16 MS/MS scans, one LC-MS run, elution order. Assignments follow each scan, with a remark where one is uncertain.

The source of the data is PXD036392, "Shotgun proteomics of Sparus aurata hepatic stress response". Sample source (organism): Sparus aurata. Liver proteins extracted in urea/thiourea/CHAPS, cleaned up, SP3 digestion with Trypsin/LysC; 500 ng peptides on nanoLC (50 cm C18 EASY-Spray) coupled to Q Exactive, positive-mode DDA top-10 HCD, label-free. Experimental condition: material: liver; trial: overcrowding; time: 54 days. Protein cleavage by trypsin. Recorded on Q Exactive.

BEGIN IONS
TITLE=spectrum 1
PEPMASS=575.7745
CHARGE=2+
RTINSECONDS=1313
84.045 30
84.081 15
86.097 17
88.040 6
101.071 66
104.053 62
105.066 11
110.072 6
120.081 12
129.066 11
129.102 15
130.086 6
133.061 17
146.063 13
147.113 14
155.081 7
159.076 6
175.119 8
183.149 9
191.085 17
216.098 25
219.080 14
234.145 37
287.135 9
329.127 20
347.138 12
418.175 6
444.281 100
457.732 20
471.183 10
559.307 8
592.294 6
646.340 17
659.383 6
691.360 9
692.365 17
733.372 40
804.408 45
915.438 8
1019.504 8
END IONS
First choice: MSQASSDPISK (prob. 99%)
Modified residues: none
Explained intensity: 81%
Peaks accounted for: Imm-Q-NH3 84.045; Imm-K-NH3 84.081; Imm-L/I 86.097; Imm-D 88.040; Imm-Q 101.071; Imm-M 104.053; y1-H2O 129.102; y1-NH3 130.086; y1 147.113; internal AS 159.076; a2 191.085; internal SQ 216.098; b2 219.080; y2 234.145; internal SQA 287.135; b3-H2O 329.127; b3 347.138; b4 418.175; y4 444.281; y9-H2O(2+) 457.732; y5 559.307; y6 646.340; y7 733.372; y8 804.408; y9-NH3 915.438; y10 1019.504

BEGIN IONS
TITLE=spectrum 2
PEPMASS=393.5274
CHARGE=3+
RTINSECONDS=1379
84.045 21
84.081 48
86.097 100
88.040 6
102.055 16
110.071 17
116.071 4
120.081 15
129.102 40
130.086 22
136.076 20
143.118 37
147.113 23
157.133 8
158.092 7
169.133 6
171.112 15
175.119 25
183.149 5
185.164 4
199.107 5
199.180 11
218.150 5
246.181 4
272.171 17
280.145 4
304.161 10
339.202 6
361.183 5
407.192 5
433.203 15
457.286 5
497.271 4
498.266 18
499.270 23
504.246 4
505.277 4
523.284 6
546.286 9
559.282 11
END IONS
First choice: KYDPELEER (prob. 99%)
Modified residues: none
Explained intensity: 47%
Peaks accounted for: Imm-E-H2O 84.045; Imm-K-NH3 84.081; Imm-L/I 86.097; Imm-D 88.040; Imm-E 102.055; Imm-Y 136.076; y1-NH3 158.092; y1 175.119; y2 304.161; b3 407.192; y3 433.203; b4 504.246; y4 546.286

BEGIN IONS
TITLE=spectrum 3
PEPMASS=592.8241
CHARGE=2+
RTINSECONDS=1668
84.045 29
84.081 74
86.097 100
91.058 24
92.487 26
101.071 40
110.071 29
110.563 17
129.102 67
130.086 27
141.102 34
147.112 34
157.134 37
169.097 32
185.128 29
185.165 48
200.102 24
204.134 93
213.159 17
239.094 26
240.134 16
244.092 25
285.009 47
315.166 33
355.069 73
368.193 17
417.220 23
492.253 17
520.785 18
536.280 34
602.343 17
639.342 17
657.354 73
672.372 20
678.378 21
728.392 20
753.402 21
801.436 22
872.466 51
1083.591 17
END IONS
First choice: IAQGHFVVEGK (prob. 99%)
Modified residues: none
Explained intensity: 53%
Peaks accounted for: Imm-E-H2O 84.045; Imm-K-NH3 84.081; Imm-L/I 86.097; Imm-Q 101.071; Imm-H 110.071; y1-H2O 129.102; y1-NH3 130.086; y1 147.112; a2 157.134; b2 185.128; y2 204.134; y3-H2O 315.166; y9-NH3(2+) 492.253; y10(2+) 536.280; y6 678.378; b7 753.402; y8 872.466

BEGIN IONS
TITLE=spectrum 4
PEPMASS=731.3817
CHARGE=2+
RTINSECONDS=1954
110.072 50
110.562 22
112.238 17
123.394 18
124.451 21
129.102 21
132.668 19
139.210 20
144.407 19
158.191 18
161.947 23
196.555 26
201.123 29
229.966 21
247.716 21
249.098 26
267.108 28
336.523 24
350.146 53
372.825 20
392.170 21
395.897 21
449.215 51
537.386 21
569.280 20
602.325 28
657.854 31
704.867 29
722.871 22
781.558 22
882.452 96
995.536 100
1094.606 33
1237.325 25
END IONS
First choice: [+42.0106]-SHTVITTTTTTTR (prob. 90%)
Modified residues: acetylation on the N-terminus
Explained intensity: 51%
Peaks accounted for: Imm-H 110.072; internal TV 201.123; b2-H2O 249.098; b2 267.108; b3-H2O 350.146; b4-H2O 449.215; y12-H2O(2+) 657.854; precursor-NH3(2+) 722.871; y8 882.452; y9 995.536; y10 1094.606

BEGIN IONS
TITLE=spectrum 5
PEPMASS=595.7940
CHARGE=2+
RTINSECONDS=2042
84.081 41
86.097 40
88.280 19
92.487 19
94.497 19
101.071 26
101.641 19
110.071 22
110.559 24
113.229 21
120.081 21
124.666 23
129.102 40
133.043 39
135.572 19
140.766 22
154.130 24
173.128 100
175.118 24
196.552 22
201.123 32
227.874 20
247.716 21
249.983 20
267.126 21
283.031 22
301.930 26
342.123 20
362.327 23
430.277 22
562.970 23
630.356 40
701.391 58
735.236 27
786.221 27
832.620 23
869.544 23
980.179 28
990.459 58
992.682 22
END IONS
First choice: TVC[+57.0215]EAAEVGVR (prob. 99%)
Modified residues: carbamidomethylation on C3
Explained intensity: 33%
Peaks accounted for: Imm-C(cam) 133.043; a2 173.128; y1 175.118; b2 201.123; y4 430.277; y6 630.356; y7 701.391; y9 990.459

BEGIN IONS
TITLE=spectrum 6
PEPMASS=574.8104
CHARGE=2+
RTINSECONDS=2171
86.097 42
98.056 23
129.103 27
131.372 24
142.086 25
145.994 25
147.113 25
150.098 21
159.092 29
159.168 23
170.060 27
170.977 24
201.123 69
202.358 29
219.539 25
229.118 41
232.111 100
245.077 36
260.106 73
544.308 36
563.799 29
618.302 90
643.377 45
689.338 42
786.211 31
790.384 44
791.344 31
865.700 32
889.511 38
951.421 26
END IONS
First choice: C[+57.0215]VFVVGPDKK (prob. 90%)
Modified residues: carbamidomethylation on C1
Explained intensity: 30%
Peaks accounted for: y1-H2O 129.103; y1 147.113; a2 232.111; b2 260.106; y5 544.308; y6 643.377; y8 889.511

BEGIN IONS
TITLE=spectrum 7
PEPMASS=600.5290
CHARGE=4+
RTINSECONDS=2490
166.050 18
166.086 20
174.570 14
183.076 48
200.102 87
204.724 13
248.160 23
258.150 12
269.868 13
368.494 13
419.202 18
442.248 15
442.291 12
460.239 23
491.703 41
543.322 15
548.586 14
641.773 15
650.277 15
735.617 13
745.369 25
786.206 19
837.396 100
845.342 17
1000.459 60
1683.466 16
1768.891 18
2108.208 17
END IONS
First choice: AAHYETGDHMVSLNQPTSPDTK (prob. 90%)
Modified residues: none
Explained intensity: 20%
Peaks accounted for: y2 248.160; y4 460.239; b9(2+) 491.703; b12(2+) 650.277; y7 745.369; b8 845.342

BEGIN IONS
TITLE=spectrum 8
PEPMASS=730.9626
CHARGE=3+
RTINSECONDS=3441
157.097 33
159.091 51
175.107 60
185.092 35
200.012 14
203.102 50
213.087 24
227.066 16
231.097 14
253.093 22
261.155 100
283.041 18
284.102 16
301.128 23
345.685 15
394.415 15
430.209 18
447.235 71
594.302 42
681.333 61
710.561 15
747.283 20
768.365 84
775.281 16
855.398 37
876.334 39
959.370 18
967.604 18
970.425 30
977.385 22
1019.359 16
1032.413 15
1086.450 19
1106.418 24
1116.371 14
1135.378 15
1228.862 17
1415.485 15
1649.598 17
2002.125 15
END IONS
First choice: TTEYHDETEDDSSSFWNK (prob. 99%)
Modified residues: none
Explained intensity: 71%
Peaks accounted for: Imm-W 159.091; a2 175.107; b2-H2O 185.092; b2 203.102; internal TE-H2O 213.087; internal TE 231.097; internal HD 253.093; y2 261.155; internal YH 301.128; y3-NH3 430.209; y3 447.235; y4 594.302; y5 681.333; y6 768.365; y7 855.398; b7 876.334; b8-H2O 959.370; y8 970.425; b8 977.385; b9 1106.418

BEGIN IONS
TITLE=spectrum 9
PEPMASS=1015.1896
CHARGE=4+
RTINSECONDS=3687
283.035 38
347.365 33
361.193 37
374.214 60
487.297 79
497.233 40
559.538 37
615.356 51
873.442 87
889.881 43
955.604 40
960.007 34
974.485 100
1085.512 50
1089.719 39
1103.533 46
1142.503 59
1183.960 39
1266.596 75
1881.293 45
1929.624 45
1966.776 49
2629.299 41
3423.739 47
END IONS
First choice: SDPAAEQEASRPNTSYQDQSGEQGEEYETEEQLQAR (prob. 60%)
Peaks accounted for: y3 374.214; y4 487.297; internal PAAEQ 497.233; y5 615.356; y7 873.442; y8 974.485; y9-H2O 1085.512; y9 1103.533; b11 1142.503; y10 1266.596

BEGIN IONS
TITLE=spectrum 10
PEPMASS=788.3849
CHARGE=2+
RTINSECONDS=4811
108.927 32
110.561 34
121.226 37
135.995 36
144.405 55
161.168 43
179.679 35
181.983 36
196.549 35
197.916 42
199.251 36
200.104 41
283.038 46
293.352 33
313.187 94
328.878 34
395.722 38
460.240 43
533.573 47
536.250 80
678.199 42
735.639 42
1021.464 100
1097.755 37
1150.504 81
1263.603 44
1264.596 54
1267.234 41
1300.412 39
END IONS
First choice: IAQLEEQLDMETR (prob. 90%)
Modified residues: none
Explained intensity: 26%
Peaks accounted for: b3 313.187; y4 536.250; y8 1021.464; y9 1150.504

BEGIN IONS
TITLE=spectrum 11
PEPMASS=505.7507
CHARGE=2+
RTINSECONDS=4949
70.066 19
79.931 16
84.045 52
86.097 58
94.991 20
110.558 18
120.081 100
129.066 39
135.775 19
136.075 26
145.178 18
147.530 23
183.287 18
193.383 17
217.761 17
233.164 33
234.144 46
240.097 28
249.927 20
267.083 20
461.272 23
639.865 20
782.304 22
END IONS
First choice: [-17.0265]-QQFYNLSK (prob. 90%)
Modified residues: cyclisation to pyroglutamate on the N-terminus
Explained intensity: 50%
Peaks accounted for: a1 84.045; Imm-L/I 86.097; Imm-F 120.081; Imm-Y 136.075; y2 234.144; b2 240.097; y4 461.272

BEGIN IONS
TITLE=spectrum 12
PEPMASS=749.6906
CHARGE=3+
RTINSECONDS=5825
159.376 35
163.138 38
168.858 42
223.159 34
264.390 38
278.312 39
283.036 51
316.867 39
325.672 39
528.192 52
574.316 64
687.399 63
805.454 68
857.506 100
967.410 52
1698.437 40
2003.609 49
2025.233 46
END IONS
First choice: GATELNHEDYMEGILEVQAK (prob. 60%)
Peaks accounted for: y5 574.316; y6 687.399; y8 857.506; b9 967.410

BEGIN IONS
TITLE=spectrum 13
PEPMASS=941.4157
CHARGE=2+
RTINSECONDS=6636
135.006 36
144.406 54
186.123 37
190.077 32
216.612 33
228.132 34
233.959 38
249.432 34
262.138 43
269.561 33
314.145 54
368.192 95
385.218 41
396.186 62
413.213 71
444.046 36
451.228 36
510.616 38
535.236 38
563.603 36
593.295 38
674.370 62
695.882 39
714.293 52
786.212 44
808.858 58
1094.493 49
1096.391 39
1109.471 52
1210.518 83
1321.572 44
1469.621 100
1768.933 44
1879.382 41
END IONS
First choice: AGANVMQTFTFYSSDDK (prob. 90%)
Modified residues: none
Explained intensity: 37%
Peaks accounted for: y2 262.138; b4 314.145; a5 385.218; b5-NH3 396.186; b5 413.213; y6 714.293; y9 1109.471; y10 1210.518; y11-NH3 1321.572; y12 1469.621

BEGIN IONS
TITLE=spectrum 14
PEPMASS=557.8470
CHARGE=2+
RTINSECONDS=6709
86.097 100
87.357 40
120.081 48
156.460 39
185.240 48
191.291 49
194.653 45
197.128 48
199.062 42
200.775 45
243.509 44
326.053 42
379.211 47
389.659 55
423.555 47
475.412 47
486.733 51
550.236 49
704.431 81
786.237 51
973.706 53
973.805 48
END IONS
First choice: VPTLPVITFK (prob. 60%)
Peaks accounted for: Imm-L/I 86.097; Imm-F 120.081; b2 197.128; y6 704.431

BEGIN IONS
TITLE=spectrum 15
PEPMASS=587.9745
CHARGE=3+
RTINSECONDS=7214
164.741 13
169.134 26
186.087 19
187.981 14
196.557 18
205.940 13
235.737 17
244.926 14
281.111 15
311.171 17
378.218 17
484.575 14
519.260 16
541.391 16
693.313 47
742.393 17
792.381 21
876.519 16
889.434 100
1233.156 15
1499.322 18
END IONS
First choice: LGANYLQLPVNC[+57.0215]PFR (prob. 90%)
Modified residues: carbamidomethylation on C12
Explained intensity: 51%
Peaks accounted for: internal AN 186.087; internal PVN 311.171; b5 519.260; y5 693.313; b7-H2O 742.393; y6 792.381; y7 889.434

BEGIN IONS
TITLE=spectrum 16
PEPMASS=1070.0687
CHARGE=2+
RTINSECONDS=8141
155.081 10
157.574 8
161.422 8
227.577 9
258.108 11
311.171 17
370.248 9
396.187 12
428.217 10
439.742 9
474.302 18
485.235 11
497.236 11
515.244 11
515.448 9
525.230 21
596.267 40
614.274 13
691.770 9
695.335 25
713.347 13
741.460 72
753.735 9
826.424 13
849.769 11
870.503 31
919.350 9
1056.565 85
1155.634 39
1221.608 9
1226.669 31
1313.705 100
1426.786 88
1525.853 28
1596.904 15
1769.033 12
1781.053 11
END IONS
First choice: EGGLGEAVLSAVGEEPGIVVTR (prob. 90%)
Modified residues: none
Explained intensity: 79%
Peaks accounted for: internal PG 155.081; internal GEA 258.108; b5-H2O 396.187; y4 474.302; b6-H2O 525.230; b7-H2O 596.267; b7 614.274; b8-H2O 695.335; b8 713.347; y7 741.460; b9 826.424; y8 870.503; y10 1056.565; y11 1155.634; y12 1226.669; y13 1313.705; y14 1426.786; y15 1525.853; y16 1596.904